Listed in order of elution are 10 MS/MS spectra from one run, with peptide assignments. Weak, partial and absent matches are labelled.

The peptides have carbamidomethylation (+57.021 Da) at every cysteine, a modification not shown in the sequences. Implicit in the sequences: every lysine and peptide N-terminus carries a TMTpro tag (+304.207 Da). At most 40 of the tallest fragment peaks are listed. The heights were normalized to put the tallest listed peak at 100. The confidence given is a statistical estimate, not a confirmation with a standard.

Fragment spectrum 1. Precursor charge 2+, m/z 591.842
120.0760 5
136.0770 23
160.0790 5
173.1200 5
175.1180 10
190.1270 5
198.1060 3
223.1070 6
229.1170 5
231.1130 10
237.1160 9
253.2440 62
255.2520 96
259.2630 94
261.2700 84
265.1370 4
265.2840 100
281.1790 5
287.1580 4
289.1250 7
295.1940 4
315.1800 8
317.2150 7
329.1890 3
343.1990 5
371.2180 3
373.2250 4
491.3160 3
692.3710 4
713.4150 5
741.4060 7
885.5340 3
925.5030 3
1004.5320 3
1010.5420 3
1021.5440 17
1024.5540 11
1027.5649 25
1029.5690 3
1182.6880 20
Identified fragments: 175.1180 -> y1 +R; 329.1890 -> y3 +PG; 692.3710 -> y6 +YSI; 491.3160 -> b2 +SV; 741.4060 -> b4 +YS; 713.4150 -> a4; 136.0770 -> imm. Y
ID: SVYSIPGR
Conf.: 50%
Observed mass: 1181.669 Da

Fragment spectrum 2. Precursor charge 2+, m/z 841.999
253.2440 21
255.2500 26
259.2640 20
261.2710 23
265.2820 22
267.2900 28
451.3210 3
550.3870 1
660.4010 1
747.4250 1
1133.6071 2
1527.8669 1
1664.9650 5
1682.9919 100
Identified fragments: 451.3210 -> y1 +K; 550.3870 -> y2 +V; 660.4010 -> b3 +QNL; 747.4250 -> b4 +S; 1133.6071 -> b8; 1682.9919 -> prec
ID: QNLSESAVVK
Conf.: 90%
PTMs: only the fixed ones
Monoisotopic mass: 1681.9860 Da
Observed mass: 1681.983 Da

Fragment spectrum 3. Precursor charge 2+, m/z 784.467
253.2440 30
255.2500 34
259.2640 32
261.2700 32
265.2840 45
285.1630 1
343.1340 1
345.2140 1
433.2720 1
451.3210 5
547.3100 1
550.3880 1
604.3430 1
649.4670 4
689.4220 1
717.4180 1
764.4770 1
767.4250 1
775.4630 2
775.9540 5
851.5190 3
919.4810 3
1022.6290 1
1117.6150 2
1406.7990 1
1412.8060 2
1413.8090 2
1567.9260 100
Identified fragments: 451.3210 -> y1 +K; 550.3880 -> y2 +V; 649.4670 -> y3 +V; 764.4770 -> y4 +D; 851.5190 -> y5 +S; 433.2720 -> b1 +Q; 547.3100 -> b2 +N; 604.3430 -> b3 +G; 717.4180 -> b4 +I; 919.4810 -> b6 +SD; 1117.6150 -> b8 +VV; 689.4220 -> a4; 775.4630 -> prec-H2O++; 775.9540 -> prec-NH3++; 1567.9260 -> prec
ID: QNGISDVVK
Conf.: 90%
PTMs: only the fixed ones
Monoisotopic mass: 1566.9227 Da
Observed mass: 1566.919 Da

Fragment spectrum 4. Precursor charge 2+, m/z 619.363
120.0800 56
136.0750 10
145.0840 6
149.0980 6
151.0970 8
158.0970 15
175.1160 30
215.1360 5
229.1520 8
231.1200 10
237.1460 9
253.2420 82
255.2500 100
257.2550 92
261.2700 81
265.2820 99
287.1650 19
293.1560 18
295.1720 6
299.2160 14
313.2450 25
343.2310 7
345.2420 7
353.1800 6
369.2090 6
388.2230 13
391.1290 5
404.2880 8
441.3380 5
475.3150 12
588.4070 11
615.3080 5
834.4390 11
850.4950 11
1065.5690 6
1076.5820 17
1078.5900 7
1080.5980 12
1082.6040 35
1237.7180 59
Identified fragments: 175.1160 -> y1 +R; 388.2230 -> y3 +VN; 834.4390 -> y7; 404.2880 -> b1 +V; 475.3150 -> b2 +A; 588.4070 -> b3 +I; 850.4950 -> b5 +FD; 1237.7180 -> prec; 120.0800 -> imm. F
ID: VAIFDVNR
Conf.: 50%
Observed mass: 1236.711 Da

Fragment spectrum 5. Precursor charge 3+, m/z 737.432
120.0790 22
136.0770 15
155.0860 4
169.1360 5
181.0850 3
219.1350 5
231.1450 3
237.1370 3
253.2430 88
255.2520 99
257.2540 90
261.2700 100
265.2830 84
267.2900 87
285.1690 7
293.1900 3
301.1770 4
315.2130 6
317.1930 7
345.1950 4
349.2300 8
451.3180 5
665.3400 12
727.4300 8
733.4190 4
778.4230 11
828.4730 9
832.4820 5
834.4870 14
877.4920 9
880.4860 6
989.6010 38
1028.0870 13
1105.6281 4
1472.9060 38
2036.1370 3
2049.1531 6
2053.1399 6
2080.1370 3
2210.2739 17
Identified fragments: 989.6010 -> y6; 733.4190 -> b5; 880.4860 -> b6 +F; 2036.1370 -> b14; 2210.2739 -> prec; 120.0790 -> imm. F
ID: QAATGFLLDPVKGER
Conf.: 50%
Observed mass: 2209.274 Da

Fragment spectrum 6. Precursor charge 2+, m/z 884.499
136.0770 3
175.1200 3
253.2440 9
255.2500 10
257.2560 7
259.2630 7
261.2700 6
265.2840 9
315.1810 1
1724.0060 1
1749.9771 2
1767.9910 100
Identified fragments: 175.1200 -> y1 +R; 1767.9910 -> prec; 136.0770 -> imm. Y
ID: GDLTLYQSNAILR
Conf.: 50%
Other candidates: GDITLYQSNAILR (10%)
Leucine and isoleucine cannot be told apart here.
Observed mass: 1766.983 Da

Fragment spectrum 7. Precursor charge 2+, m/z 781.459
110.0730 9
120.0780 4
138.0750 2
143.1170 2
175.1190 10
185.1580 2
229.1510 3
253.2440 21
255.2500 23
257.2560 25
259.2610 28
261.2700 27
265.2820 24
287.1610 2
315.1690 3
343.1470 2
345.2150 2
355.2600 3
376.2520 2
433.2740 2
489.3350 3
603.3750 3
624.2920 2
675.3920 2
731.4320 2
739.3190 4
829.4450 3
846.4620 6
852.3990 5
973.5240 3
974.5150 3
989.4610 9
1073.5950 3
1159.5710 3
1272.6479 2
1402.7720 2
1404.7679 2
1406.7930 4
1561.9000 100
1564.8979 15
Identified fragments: 175.1190 -> y1 +R; 433.2740 -> b1 +Q; 675.3920 -> b3 +EL; 1561.9000 -> prec
ID: QELGLGCVLIR
Conf.: 30%
Observed mass: 1560.903 Da

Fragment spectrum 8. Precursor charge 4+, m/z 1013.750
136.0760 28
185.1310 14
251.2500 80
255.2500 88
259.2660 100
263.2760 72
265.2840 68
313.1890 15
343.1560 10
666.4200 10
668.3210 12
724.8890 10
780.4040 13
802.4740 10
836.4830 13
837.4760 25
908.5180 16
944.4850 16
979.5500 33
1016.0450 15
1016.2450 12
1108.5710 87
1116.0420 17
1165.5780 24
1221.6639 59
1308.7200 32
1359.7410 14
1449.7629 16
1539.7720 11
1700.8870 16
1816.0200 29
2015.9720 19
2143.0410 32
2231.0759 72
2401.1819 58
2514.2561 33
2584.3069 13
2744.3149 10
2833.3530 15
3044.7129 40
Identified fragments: 2143.0410 -> y15; 2584.3069 -> y20; 2744.3149 -> y21 +C; 666.4200 -> b3 +VVY; 837.4760 -> b6 +GGG; 908.5180 -> b7 +A; 979.5500 -> b8 +A; 1221.6639 -> b10 +EI; 1308.7200 -> b11 +S; 1539.7720 -> b13 +CA; 136.0760 -> imm. Y
ID: VVYGGGAAEISCALAVSQ(-nh3)EADKCPTLEQYAM(ox)R
Conf.: 15%
Other candidates: VVYGGGAAEISCALAVSQEADKCPTLEQ(-nh3)YAM(ox)R (15%)
The site of the modification is ambiguous.
Observed mass: 4050.971 Da

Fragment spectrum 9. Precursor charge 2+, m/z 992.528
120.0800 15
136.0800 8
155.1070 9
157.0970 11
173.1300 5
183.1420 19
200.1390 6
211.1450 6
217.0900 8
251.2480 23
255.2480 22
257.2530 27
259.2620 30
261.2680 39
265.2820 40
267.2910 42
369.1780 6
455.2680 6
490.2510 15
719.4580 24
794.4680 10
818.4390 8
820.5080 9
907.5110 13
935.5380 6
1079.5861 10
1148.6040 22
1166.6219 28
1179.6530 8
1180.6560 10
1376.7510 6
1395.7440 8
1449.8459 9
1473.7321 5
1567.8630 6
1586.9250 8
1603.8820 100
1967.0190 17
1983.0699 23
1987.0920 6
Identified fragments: 818.4390 -> y7; 719.4580 -> b4; 820.5080 -> b5 +T; 935.5380 -> b6 +D; 1079.5861 -> b8 +GS; 1166.6219 -> b9 +S; 1376.7510 -> b11 +PI; 1603.8820 -> b13 +NL; 1148.6040 -> b9-H2O; 120.0800 -> imm. F
ID: STLITDGSSPINLFNT
Conf.: 90%
PTMs: only the fixed ones
Monoisotopic mass: 1983.0485 Da
Observed mass: 1983.041 Da

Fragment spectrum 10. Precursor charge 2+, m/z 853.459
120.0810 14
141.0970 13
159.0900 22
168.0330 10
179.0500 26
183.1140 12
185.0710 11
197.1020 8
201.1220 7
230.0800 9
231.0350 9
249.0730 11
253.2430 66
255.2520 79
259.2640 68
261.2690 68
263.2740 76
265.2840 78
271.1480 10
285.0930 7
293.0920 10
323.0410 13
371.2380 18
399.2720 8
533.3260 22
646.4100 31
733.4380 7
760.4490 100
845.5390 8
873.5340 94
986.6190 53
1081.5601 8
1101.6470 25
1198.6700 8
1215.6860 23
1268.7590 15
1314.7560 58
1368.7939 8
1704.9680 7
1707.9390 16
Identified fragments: 179.0500 -> y1 +C; 293.0920 -> y2 +N; 533.3260 -> b2 +LD; 646.4100 -> b3 +I; 760.4490 -> b4 +N; 873.5340 -> b5 +L; 986.6190 -> b6 +L; 1101.6470 -> b7 +D; 1215.6860 -> b8 +N; 1314.7560 -> b9 +V; 1198.6700 -> b8-NH3; 845.5390 -> a5
ID: LDINLLDNVVNC
Conf.: 99%
PTMs: only the fixed ones
Monoisotopic mass: 1704.9041 Da
Observed mass: 1704.903 Da

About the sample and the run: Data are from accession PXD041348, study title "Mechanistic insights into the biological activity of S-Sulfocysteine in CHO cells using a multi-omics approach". Derived from Cricetulus griseus. Recorded for this sample: run type: fraction series; strain: CHO-K1 GS; material: cells; extract: tryptic peptides, high pH reversed-phase fraction; fraction: fraction 3. The sample was digested using trypsin. The instrument was timsTOF Pro.